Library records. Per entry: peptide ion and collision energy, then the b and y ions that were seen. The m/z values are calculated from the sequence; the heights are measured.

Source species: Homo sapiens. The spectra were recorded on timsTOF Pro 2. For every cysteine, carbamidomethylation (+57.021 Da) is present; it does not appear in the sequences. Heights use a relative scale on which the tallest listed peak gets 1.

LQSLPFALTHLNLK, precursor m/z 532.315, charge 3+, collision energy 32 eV
    [242.150, 0.084] [b2]
    [260.197, 0.344] [y2]
    [374.240, 0.193] [y3]
    [419.761, 0.445] [y7²⁺]
    [455.279, 0.269] [y8²⁺]
    [487.324, 1.000] [y4]
    [577.340, 0.193] [y10²⁺]
    [624.383, 0.571] [y5]
    [677.398, 0.193] [y12²⁺]
    [725.430, 0.479] [y6]
    [838.515, 0.235] [y7]
    [909.552, 0.353] [y8]
    [1056.620, 0.319] [y9]
    [1153.673, 0.177] [y10]

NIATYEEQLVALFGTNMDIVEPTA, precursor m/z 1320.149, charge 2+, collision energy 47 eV
    [288.155, 1.000] [y3]
    [417.198, 0.409] [y4]
    [516.266, 0.504] [y5]
    [692.325, 0.213] [b6]
    [875.418, 0.299] [y8]
    [949.426, 0.181] [b8]
    [989.461, 0.079] [y9]
    [1062.510, 0.520] [b9]
    [1147.530, 0.472] [y11]
    [1161.579, 0.386] [b10]
    [1232.616, 0.315] [b11]
    [1294.598, 0.079] [y12]
    [1345.700, 0.441] [b12]
    [1407.682, 0.433] [y13]
    [1478.720, 0.228] [y14]
    [1492.768, 0.173] [b13]
    [1549.790, 0.551] [b14]

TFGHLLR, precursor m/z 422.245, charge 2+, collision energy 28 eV
    [288.203, 0.227] [y2]
    [401.287, 0.652] [y3]
    [538.346, 0.506] [y4]
    [595.367, 1.000] [y5]
    [742.436, 0.146] [y6]

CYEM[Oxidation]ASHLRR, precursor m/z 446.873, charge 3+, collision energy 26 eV
    [291.185, 0.615] [y4²⁺]
    [370.220, 0.513] [y6²⁺]
    [443.737, 0.769] [y7²⁺]
    [444.304, 1.000] [y3]
    [453.144, 0.461] [b3]
    [508.259, 0.769] [y8²⁺]
    [581.363, 0.474] [y4]
    [589.790, 0.141] [y9²⁺]

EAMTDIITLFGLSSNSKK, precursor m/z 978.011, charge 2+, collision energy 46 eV
    [275.208, 0.304] [y2]
    [332.127, 0.689] [b3]
    [362.240, 0.348] [y3]
    [433.175, 0.444] [b4]
    [476.283, 0.230] [y4]
    [548.202, 0.689] [b5]
    [563.315, 0.481] [y5]
    [650.347, 0.548] [y6]
    [661.286, 0.081] [b6]
    [763.431, 0.430] [y7]
    [774.370, 0.415] [b7]
    [820.452, 0.341] [y8]
    [875.418, 0.319] [b8]
    [967.521, 0.533] [y9]
    [1080.605, 0.244] [y10]
    [1135.570, 0.156] [b10]
    [1181.652, 0.600] [y11]
    [1294.737, 1.000] [y12]
    [1407.821, 0.237] [y13]
    [1522.848, 0.193] [y14]
    [1623.895, 0.252] [y15]
    [1680.815, 0.074] [b16]

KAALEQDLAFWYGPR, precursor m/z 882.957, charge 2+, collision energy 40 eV
    [271.176, 0.222] [b3]
    [329.193, 0.689] [y3]
    [384.261, 0.355] [b4]
    [492.257, 0.267] [y4]
    [513.303, 0.122] [b5]
    [641.362, 0.133] [b6]
    [678.336, 0.755] [y5]
    [756.389, 0.589] [b7]
    [825.404, 0.656] [y6]
    [869.473, 0.278] [b8]
    [896.441, 0.811] [y7]
    [940.510, 0.267] [b9]
    [1009.525, 1.000] [y8]
    [1087.578, 0.389] [b10]
    [1124.552, 0.133] [y9]
    [1252.611, 0.278] [y10]
    [1381.654, 0.855] [y11]
    [1436.721, 0.722] [b12]
    [1493.742, 0.567] [b13]
    [1494.738, 0.844] [y12]
    [1636.812, 0.755] [y14]

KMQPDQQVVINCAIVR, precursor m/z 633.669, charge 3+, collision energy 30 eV
    [274.187, 0.278] [y2]
    [364.673, 0.804] [b6²⁺]
    [387.271, 0.273] [y3]
    [388.201, 0.417] [b3]
    [428.703, 1.000] [b7²⁺]
    [458.309, 0.217] [y4]
    [478.237, 0.258] [b8²⁺]
    [527.771, 0.165] [b9²⁺]
    [600.281, 0.108] [b5]
    [618.339, 0.108] [y5]
    [641.335, 0.211] [b11²⁺]
    [728.340, 0.180] [b6]
    [732.382, 0.247] [y6]
    [756.404, 0.119] [y13²⁺]
    [845.466, 0.227] [y7]
    [856.398, 0.273] [b7]
    [944.535, 0.531] [y8]
    [955.467, 0.211] [b8]
    [1043.603, 0.309] [y9]
    [1054.535, 0.067] [b9]

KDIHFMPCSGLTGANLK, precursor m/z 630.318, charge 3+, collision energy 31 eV
    [147.113, 0.345] [y1]
    [244.129, 0.178] [b2]
    [260.197, 0.234] [y2]
    [321.174, 0.214] [b5²⁺]
    [357.213, 0.115] [b3]
    [374.240, 0.355] [y3]
    [386.694, 0.319] [b6²⁺]
    [435.221, 0.155] [b7²⁺]
    [445.277, 0.069] [y4]
    [494.272, 0.506] [b4]
    [502.298, 0.375] [y5]
    [510.761, 0.214] [y10²⁺]
    [515.236, 0.247] [b8²⁺]
    [558.752, 0.076] [b9²⁺]
    [559.287, 0.628] [y11²⁺]
    [587.263, 0.266] [b10²⁺]
    [603.346, 1.000] [y6]
    [624.807, 0.086] [y12²⁺]
    [641.341, 0.470] [b5]
    [643.805, 0.401] [b11²⁺]
    [694.328, 0.197] [b12²⁺]
    [698.342, 0.079] [y13²⁺]
    [716.430, 0.280] [y7]
    [722.839, 0.036] [b13²⁺]
    [758.358, 0.115] [b14²⁺]
    [766.871, 0.227] [y14²⁺]
    [772.381, 0.460] [b6]
    [773.452, 0.332] [y8]
    [815.379, 0.033] [b15²⁺]
    [860.484, 0.441] [y9]
    [880.927, 0.033] [y16²⁺]
    [1020.514, 0.335] [y10]
    [1029.464, 0.036] [b8]
    [1116.496, 0.135] [b9]
    [1117.567, 0.188] [y11]
    [1173.518, 0.188] [b10]
    [1248.608, 0.086] [y12]
    [1286.602, 0.171] [b11]

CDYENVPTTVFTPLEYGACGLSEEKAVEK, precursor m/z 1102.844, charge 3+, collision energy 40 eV
    [375.224, 0.527] [y3]
    [439.128, 0.280] [b3]
    [568.171, 0.624] [b4]
    [682.214, 1.000] [b5]
    [781.282, 0.667] [b6]
    [940.459, 0.957] [y17²⁺]
    [1064.517, 0.118] [y19²⁺]
    [1263.625, 0.688] [y23²⁺]
    [1313.159, 0.108] [y24²⁺]
    [1326.567, 0.226] [b11]
    [1370.181, 0.161] [y25²⁺]

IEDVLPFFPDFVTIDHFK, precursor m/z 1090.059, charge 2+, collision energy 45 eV
    [457.229, 0.619] [b4]
    [570.313, 0.238] [b5]
    [659.351, 0.238] [y5]
    [760.399, 0.929] [y6]
    [814.435, 0.238] [b7]
    [961.503, 0.310] [b8]
    [1006.536, 0.595] [y8]
    [1218.615, 0.548] [y10]
    [1512.752, 0.500] [y12]
    [1609.805, 1.000] [y13]